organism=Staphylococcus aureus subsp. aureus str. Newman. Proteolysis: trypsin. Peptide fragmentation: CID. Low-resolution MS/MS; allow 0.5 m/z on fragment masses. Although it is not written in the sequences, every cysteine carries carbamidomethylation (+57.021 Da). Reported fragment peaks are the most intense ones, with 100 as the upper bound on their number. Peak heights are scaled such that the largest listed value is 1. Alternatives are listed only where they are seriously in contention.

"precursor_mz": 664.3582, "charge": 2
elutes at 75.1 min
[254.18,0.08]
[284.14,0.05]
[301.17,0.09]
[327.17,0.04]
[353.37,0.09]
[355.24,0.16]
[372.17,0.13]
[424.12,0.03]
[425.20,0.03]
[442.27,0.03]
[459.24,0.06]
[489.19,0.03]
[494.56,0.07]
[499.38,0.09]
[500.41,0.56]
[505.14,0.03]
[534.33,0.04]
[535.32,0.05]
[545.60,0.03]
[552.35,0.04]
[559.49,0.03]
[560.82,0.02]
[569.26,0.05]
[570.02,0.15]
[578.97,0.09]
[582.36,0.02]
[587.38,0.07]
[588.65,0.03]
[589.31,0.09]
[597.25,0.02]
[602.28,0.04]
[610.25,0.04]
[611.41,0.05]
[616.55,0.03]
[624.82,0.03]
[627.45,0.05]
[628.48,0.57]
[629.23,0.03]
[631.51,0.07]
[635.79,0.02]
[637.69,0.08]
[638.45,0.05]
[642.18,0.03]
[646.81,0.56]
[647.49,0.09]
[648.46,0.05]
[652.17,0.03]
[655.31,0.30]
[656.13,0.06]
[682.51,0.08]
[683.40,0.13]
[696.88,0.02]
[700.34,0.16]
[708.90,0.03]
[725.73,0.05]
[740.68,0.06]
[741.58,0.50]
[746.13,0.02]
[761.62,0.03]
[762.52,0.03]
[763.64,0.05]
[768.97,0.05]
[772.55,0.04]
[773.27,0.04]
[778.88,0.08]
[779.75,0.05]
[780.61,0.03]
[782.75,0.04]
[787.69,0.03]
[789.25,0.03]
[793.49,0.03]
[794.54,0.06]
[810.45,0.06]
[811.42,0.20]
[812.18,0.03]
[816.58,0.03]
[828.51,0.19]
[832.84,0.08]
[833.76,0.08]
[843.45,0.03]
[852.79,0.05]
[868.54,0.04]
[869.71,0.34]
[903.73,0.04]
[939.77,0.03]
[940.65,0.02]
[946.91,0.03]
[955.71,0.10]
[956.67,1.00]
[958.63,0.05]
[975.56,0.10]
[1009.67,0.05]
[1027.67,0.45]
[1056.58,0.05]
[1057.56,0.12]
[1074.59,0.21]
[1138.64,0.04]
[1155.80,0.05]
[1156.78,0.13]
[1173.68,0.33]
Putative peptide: GNEASQLQFVVK[+8.0142]
Match probability: 99%
Modified residues: a heavy SILAC label on K12 | Formula: C52[13C]6H94N14[15N]2O19 | Matched intensity: 65% | Bonds covered: 10 of 11 | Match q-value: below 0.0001 | Observed mass: 1326.702 Da | Residues the ladder does not order: G1-N2
Peak assignments:
y2: 254.18
b3-NH3: 284.14
b3: 301.17
y3: 353.37
b4-NH3: 355.24
b4: 372.17
b5-NH3: 442.27
b5: 459.24
y4: 500.41
b6-H2O: 569.26
y10-H2O++: 570.02
y10++: 578.97
b6: 587.38
y5-NH3: 611.41
y5: 628.48
parent-H2O++: 655.31
b7-NH3: 683.40
b7: 700.34
y6: 741.58
b8-H2O: 810.45
b8-NH3: 811.42
b8: 828.51
y7: 869.71
y8: 956.67
b9: 975.56
y9-H2O: 1009.67
y9: 1027.67
b10-H2O: 1056.58
b10-NH3: 1057.56
b10: 1074.59
y10: 1156.78
b11: 1173.68